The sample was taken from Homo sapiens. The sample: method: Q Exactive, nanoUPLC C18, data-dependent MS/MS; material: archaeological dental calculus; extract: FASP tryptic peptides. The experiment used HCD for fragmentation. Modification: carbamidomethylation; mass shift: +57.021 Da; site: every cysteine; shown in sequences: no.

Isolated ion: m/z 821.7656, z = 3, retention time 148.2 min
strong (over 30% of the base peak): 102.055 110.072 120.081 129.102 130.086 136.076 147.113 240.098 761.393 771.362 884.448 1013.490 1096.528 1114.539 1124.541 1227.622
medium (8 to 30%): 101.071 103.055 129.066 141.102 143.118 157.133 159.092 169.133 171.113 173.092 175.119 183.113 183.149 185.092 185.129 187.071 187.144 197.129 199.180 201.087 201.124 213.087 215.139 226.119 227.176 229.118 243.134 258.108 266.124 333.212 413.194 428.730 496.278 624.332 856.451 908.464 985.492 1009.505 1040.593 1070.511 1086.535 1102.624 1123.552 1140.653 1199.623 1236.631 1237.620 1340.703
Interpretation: [+43.0058]-SQLERNIETIINTFHQYSVK (fairly confident); [+43.0058]-SLQERNIETIINTFHQYSVK (doubtful)
PTMs: carbamylation on the N-terminus
Chemical formula: C108H171N31O35
Monoisotopic mass: 2462.2554 Da
Precursor mass error: +7.9 ppm
Explained intensity: 63%
Protein match: Protein S100-A9 (S100A9, P06702)
Taxon: Homo sapiens
Measured neutral mass: 2462.275 Da
Residues the ladder does not order: S1-N6, S18-V19
Peak identities (top candidate): Imm-Q at 101.07, Imm-E at 102.06, Imm-H at 110.07, Imm-F at 120.08, y1-H2O at 129.10, y1-NH3 at 130.09, Imm-Y at 136.08, y1 at 147.11, int(TI-CO) at 187.14, int(TI-H2O) at 197.13, int(II-CO) at 199.18, int(TI) at 215.14, int(II) at 227.18, int(LE) at 243.13, int(HQ) at 266.12, y3 at 333.21, int(FHQ) at 413.19, y4 at 496.28, y5 at 624.33, y6 at 761.39, b6 at 771.36, b7 at 884.45, y7 at 908.46, y8 at 1009.51, b8 at 1013.49, b9-H2O at 1096.53, b9 at 1114.54, y9 at 1123.55, b10 at 1227.62, y10 at 1236.63, b11 at 1340.70